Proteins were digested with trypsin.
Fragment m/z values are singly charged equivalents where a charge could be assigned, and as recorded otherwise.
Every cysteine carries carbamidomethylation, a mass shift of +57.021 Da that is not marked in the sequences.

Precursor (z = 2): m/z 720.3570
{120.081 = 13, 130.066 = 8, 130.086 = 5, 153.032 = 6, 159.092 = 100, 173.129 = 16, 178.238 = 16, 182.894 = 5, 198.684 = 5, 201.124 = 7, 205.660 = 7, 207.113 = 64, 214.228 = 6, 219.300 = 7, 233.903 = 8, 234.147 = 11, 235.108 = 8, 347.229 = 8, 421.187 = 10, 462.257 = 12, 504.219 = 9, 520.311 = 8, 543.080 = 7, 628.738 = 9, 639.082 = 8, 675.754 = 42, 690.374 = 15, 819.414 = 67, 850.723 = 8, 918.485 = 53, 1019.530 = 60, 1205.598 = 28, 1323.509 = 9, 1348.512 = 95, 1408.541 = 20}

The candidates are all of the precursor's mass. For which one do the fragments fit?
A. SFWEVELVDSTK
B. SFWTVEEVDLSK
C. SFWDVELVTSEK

Option: B; peptide: SFWTVEEVDLSK. Looking at matched b and y ions, we get 4 for A, 10 for B and 4 for C.

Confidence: secure, 99%
Peak assignments: 234.147 (y2) | 347.229 (y3) | 462.257 (y4) | 690.374 (y6) | 819.414 (y7) | 918.485 (y8) | 1019.530 (y9) | 1205.598 (y10) | 235.108 (b2) | 421.187 (b3) | 130.086 (y1-NH3) | 504.219 (b4-H2O) | 207.113 (a2) | 173.129 (internal TV-CO) | 201.124 (internal TV) | 120.081 (immonium F) | 159.092 (immonium W)